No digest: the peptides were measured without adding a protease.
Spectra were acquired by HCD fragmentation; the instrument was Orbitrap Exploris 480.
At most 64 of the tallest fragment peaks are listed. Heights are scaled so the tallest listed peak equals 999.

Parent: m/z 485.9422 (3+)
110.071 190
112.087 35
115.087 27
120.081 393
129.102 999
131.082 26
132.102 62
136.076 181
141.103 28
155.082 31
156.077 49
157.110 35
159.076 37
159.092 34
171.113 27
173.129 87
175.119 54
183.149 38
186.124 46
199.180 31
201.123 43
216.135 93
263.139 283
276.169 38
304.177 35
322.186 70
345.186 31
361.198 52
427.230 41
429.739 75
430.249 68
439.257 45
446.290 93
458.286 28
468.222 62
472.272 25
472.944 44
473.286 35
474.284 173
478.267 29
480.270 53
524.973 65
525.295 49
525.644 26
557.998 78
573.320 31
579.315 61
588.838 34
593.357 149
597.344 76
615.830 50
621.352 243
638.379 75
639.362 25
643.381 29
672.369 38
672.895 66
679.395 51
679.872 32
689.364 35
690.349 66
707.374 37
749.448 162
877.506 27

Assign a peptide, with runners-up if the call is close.
RGFIFKQTSKPF [99%]

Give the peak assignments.
112.087 → imm R-NH3
120.081 → imm F
263.139 → y2
345.186 → y6-H2O^2
361.198 → b3
430.249 → b7-H2O^2
439.257 → b7^2
446.290 → a4
474.284 → b4
478.267 → y4
480.270 → parent-NH3^3
579.315 → y5
593.357 → a5
597.344 → b10^2
621.352 → b5
689.364 → y6-H2O
690.349 → y6-NH3
707.374 → y6
749.448 → b6
877.506 → b7

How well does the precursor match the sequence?
The m/z should be 485.9417 in theory, so the error is +0.9 ppm.

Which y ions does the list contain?
y2, y4, y5 and y6.

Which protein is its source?
ERI1 exoribonuclease 3 (ERI3, O43414, Homo sapiens), residues 326 to 337.

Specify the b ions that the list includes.
b3, b4, b5, b6, b7 and b10.